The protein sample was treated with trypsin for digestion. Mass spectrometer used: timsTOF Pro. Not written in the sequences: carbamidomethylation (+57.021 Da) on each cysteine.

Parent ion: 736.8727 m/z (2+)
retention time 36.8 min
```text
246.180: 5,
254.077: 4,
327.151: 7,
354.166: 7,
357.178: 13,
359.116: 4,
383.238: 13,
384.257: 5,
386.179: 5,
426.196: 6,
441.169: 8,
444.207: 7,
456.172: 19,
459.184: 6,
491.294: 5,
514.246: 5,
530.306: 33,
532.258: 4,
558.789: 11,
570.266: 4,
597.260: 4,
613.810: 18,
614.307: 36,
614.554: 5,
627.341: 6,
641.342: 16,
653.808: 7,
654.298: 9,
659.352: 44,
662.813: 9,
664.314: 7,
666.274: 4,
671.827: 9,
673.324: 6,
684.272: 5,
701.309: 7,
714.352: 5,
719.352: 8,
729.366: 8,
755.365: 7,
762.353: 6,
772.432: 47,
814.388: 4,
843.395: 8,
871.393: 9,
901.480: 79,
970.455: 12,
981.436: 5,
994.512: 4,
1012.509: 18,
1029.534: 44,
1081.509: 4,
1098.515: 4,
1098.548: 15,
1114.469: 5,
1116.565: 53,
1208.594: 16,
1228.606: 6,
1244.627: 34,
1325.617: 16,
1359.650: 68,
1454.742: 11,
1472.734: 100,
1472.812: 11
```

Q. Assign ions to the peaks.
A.
246.180  y2 +VK
383.238  y3 +H
530.306  y4 +F
659.352  y5 +E
772.432  y6 +I
901.480  y7 +E
1029.534  y8 +Q
1116.565  y9 +S
558.789  y9^2
1244.627  y10 +Q
1359.650  y11 +D
357.178  b3 +IDQ
444.207  b4 +S
701.309  b6 +QE
814.388  b7 +I
641.342  y5-H2O
1012.509  y8-NH3
1098.548  y9-H2O
613.810  y10-H2O^2
614.307  y10-NH3^2
426.196  b4-H2O
684.272  b6-NH3
1472.734  prec
459.184  internal DQSQ

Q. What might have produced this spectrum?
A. IDQSQEIEFHVK
Certainty: 0.99

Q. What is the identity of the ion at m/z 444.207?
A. mz=444.207; ion=b4; description=the first 4 residues (IDQS), charge 1+